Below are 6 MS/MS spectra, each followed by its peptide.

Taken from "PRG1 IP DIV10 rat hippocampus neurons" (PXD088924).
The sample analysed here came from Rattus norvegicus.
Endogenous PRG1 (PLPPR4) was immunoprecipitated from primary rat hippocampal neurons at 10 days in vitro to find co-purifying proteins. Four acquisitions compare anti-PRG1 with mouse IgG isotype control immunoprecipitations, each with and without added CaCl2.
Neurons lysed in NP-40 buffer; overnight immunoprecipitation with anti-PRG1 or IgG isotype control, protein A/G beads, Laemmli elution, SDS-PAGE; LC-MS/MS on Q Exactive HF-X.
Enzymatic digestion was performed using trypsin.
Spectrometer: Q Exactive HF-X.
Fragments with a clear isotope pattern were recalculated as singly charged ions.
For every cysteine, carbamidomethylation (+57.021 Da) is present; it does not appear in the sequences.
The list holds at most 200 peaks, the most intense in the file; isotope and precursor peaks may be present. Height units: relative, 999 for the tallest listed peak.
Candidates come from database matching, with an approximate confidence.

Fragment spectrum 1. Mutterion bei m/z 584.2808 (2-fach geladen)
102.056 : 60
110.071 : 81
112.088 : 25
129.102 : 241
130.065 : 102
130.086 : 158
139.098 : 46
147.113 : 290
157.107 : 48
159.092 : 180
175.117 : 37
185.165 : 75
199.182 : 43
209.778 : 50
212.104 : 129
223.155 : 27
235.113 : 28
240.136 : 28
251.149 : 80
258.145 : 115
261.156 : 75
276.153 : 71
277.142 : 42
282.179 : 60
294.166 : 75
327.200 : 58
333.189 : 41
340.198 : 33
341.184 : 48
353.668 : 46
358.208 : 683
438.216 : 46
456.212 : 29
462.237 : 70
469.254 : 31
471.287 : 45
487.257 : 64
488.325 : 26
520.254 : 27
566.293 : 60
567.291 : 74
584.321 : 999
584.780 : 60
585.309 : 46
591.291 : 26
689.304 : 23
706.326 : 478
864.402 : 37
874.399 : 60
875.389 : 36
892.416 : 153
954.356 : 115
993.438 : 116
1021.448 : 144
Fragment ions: y1 +K = 147.113, y2 +E = 276.153, y3 +W = 462.237, y7 = 874.399, b2 +RH = 294.166, b5 +PAE = 591.291, b6 +D = 706.326, b6²⁺ = 353.668, b7 +W = 892.416, b8 +E = 1021.448, y1-H2O = 129.102, y1-NH3 = 130.086, y2-H2O = 258.145, y8-H2O = 993.438, b2-NH3 = 277.142, b6-NH3 = 689.304, b7-NH3 = 875.389, E immonium = 102.056, H immonium = 110.071, R-NH3 immonium = 112.088, W immonium = 159.092
Candidate peptides:
#1 RHPAEDWEK 99%

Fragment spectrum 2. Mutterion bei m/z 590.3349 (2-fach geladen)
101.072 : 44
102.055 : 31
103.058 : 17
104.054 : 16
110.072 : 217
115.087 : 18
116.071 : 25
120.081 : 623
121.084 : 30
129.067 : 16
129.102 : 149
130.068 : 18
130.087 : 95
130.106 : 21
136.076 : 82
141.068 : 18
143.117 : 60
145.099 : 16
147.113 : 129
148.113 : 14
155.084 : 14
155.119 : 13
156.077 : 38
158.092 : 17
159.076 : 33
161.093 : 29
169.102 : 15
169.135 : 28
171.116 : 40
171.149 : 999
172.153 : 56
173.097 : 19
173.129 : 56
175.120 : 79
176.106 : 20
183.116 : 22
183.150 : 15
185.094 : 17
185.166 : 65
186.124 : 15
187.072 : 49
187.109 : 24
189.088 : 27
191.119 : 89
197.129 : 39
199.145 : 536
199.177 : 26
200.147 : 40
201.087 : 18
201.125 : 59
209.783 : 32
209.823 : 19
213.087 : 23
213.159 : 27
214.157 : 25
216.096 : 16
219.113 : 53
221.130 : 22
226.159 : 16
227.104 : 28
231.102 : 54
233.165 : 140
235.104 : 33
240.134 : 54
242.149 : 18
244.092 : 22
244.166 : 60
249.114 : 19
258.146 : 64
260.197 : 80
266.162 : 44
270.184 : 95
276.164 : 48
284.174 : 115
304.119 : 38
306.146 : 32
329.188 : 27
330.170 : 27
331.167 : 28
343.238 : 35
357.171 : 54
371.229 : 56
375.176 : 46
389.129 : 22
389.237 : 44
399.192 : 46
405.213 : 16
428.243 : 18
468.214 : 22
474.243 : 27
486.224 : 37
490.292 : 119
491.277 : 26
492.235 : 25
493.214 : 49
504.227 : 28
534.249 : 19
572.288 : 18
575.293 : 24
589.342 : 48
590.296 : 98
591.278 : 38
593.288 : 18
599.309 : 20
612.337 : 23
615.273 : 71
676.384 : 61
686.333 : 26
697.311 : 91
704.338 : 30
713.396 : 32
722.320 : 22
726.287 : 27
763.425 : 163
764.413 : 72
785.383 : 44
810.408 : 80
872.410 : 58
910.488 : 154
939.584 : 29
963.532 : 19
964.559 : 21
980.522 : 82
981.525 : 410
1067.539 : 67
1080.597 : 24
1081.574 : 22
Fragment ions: y1 +K = 147.113, y2 +L = 260.197, y3 +E = 389.237, y4 +T = 490.292, y6 +SV = 676.384, y7 +S = 763.425, y8 +F = 910.488, y9 +A = 981.525, y10 +V = 1080.597, b2 +VV = 199.145, b3 +A = 270.184, y1-H2O = 129.102, y1-NH3 = 130.087, y3-H2O = 371.229, a2 = 171.149, internal-VT-CO = 173.129, internal-SV = 187.109, internal-AF-CO = 191.119, internal-VT = 201.125, internal-AF = 219.113, internal-AFS = 306.146, internal-VAFS = 405.213, E immonium = 102.055, F immonium = 120.081, F immonium M+1 = 121.084, y1-H2O M+1 = 130.106, a2 M+1 = 172.153, b2 M+1 = 200.147
Candidate peptides:
#1 VVAFSSVTELK 99%

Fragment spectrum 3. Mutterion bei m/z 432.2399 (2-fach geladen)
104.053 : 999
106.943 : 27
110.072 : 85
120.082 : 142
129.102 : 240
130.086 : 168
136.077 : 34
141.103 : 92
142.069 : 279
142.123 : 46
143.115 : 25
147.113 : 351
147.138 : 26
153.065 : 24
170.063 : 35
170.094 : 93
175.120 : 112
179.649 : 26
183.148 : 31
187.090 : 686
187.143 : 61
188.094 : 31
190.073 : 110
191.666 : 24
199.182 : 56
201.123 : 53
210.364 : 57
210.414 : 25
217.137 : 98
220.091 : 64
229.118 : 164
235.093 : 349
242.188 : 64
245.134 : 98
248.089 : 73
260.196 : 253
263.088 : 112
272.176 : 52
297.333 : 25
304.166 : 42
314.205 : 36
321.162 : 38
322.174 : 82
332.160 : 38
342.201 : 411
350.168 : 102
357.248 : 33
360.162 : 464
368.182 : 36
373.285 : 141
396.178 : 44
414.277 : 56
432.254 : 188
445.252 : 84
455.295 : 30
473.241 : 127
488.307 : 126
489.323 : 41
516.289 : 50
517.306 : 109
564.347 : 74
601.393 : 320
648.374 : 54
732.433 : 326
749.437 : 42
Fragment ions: y1 +K = 147.113, y2 +L = 260.196, y3 +L = 373.285, y4 +D = 488.307, y5 +L = 601.393, y6 +M = 732.433, b2 +MM = 263.088, y1-H2O = 129.102, y1-NH3 = 130.086, y2-H2O = 242.188, a2 = 235.093, internal-LDL = 342.201, internal-MLD = 360.162, internal-MLDL = 473.241, M immonium = 104.053
Candidate peptides:
#1 MMLDLLK 99%

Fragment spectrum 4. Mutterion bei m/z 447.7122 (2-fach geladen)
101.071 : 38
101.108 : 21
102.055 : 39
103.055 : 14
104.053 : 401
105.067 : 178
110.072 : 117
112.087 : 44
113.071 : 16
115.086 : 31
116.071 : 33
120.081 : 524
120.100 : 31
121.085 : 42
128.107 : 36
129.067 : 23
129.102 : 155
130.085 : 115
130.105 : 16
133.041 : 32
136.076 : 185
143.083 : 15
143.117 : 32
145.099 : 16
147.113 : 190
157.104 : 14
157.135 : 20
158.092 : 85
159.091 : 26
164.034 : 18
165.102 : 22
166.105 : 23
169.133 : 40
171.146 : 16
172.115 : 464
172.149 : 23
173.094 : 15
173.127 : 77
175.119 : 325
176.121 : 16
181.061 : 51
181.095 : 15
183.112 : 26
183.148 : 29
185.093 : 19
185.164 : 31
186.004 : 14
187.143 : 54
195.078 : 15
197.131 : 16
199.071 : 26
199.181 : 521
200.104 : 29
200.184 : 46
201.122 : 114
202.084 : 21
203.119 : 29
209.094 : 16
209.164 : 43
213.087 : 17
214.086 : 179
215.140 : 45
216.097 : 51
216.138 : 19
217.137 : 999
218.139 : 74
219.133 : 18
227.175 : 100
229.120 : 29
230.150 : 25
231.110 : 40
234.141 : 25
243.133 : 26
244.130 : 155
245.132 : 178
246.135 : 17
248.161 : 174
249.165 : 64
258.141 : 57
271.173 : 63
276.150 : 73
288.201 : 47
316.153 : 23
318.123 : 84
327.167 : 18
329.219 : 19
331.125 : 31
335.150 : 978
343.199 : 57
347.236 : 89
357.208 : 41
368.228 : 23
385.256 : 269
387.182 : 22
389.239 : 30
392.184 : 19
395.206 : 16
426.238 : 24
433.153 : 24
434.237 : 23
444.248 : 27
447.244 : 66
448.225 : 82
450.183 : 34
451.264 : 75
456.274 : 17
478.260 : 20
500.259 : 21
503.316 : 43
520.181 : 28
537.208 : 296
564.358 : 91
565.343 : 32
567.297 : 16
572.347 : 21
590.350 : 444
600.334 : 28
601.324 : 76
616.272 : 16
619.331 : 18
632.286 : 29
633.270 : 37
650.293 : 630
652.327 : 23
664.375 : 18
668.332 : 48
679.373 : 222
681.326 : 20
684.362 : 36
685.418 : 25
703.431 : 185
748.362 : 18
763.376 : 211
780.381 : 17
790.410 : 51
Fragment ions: y1 +R = 175.119, y2 +C = 335.150, y4 +SD = 537.208, y5 +L = 650.293, y6 +L = 763.376, b2 +ML = 245.132, y1-NH3 = 158.092, y2-NH3 = 318.123, y3-NH3 = 433.153, y4-NH3 = 520.181, y5-H2O = 632.286, y5-NH3 = 633.270, a2 = 217.137, internal-LSD = 316.153, M immonium = 104.053, R-NH3 immonium = 112.087, C(cam) immonium = 133.041, y1 M+1 = 176.121, a2 M+1 = 218.139, b2 M+1 = 246.135
Candidate peptides:
#1 MLLSDCR 99%

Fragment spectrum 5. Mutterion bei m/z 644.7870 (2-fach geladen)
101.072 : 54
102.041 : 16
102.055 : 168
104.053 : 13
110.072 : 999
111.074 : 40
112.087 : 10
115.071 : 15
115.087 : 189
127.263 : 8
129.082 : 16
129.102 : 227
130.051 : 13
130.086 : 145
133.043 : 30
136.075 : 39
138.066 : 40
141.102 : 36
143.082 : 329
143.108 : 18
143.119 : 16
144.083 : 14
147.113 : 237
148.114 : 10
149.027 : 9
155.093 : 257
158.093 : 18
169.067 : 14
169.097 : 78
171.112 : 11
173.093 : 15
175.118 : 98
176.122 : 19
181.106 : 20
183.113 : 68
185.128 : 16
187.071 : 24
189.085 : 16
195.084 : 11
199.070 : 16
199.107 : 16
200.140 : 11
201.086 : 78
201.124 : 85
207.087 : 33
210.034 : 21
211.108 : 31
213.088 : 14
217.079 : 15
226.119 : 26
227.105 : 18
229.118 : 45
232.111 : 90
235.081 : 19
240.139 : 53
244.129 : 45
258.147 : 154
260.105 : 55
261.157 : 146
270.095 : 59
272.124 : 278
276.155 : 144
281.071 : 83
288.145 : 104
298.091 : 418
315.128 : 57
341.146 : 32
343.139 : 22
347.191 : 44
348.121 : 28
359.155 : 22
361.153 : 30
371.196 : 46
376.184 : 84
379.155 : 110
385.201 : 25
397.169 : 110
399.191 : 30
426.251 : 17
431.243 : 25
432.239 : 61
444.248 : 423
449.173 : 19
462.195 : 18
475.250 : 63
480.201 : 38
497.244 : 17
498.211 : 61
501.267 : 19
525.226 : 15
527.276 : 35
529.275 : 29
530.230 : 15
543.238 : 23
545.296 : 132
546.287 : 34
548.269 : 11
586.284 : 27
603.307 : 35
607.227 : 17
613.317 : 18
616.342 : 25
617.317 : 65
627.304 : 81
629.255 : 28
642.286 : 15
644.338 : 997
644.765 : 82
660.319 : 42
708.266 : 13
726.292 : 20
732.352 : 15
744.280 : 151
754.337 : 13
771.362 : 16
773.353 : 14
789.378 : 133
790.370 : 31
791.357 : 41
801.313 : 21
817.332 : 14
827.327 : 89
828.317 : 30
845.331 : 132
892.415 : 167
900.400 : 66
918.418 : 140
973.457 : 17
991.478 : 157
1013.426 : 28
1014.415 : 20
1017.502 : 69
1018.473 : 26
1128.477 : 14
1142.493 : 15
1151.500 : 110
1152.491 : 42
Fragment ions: y1 +K = 147.113, y2 +E = 276.155, y3 +A = 347.191, y4 +P = 444.248, y5 +T = 545.296, y6 +D = 660.319, y7 +M = 791.357, y8 +T = 892.415, y9 +V = 991.478, y10 +C = 1151.500, b2 +HC = 298.091, b3 +V = 397.169, b4 +T = 498.211, b5 +M = 629.255, b5²⁺ = 315.128, b6 +D = 744.280, b7 +T = 845.331, b9 +PA = 1013.426, y1-H2O = 129.102, y1-NH3 = 130.086, y2-H2O = 258.147, y5-H2O = 527.276, y7-H2O = 773.353, y9-H2O = 973.457, b3-H2O = 379.155, b4-H2O = 480.201, b7-H2O = 827.327, a7 = 817.332, internal-PA-CO = 141.102, internal-PA = 169.097, internal-TP-CO = 171.112, internal-AE-CO = 173.093, internal-VT-H2O = 183.113, internal-TP = 199.107, internal-AE = 201.086, internal-VT = 201.124, internal-CV-CO = 232.111, internal-CV = 260.105, internal-TMD = 348.121, internal-CVT = 361.153, internal-TPAE = 399.191, internal-TMDT = 449.173, E immonium = 102.055, M immonium = 104.053, H immonium = 110.072, C(cam) immonium = 133.043, H immonium M+1 = 111.074, y1 M+1 = 148.114
Candidate peptides:
#1 HCVTMDTPAEK 99%

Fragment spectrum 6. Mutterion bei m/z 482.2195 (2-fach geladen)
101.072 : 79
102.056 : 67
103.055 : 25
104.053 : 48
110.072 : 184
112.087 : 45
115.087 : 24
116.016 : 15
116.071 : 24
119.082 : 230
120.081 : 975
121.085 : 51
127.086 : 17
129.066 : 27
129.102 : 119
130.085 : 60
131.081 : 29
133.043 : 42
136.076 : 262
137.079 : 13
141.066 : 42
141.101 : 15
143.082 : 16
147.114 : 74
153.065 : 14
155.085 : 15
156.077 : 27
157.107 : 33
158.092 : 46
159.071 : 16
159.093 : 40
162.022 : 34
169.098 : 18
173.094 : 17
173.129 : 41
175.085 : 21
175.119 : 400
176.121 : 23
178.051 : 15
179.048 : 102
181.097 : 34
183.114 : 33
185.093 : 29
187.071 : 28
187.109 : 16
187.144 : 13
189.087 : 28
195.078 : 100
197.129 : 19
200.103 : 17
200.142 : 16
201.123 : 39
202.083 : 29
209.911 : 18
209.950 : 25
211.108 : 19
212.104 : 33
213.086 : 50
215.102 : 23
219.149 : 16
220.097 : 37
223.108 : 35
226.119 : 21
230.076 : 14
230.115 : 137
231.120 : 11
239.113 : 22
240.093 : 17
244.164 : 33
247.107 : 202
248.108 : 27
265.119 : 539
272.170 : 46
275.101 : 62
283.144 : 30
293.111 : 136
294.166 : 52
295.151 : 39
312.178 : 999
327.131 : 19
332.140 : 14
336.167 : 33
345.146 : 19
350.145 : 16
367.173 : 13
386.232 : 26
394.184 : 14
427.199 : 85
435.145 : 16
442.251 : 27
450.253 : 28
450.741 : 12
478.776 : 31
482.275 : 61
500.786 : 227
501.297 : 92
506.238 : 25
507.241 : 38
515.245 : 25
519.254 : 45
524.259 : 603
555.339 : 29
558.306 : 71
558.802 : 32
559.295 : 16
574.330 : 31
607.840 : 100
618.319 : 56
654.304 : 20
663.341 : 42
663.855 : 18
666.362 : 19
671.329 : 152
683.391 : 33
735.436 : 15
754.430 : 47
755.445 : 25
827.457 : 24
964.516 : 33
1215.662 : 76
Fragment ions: y1 +R = 175.119, y2 +H = 312.178, y4 +PD = 524.259, y5 +F = 671.329, y5²⁺ = 336.167, b2 +EY = 293.111, y1-H2O = 157.107, y1-NH3 = 158.092, y2-H2O = 294.166, y2-NH3 = 295.151, y5-NH3 = 654.304, b2-H2O = 275.101, a1 = 102.056, a2 = 265.119, internal-PD-CO = 185.093, internal-PD = 213.086, internal-PDH = 350.145, H immonium = 110.072, R-NH3 immonium = 112.087, F immonium = 120.081, Y immonium = 136.076, F immonium M+1 = 121.085, Y immonium M+1 = 137.079, y1 M+1 = 176.121
Candidate peptides:
#1 EYFPDHR 98%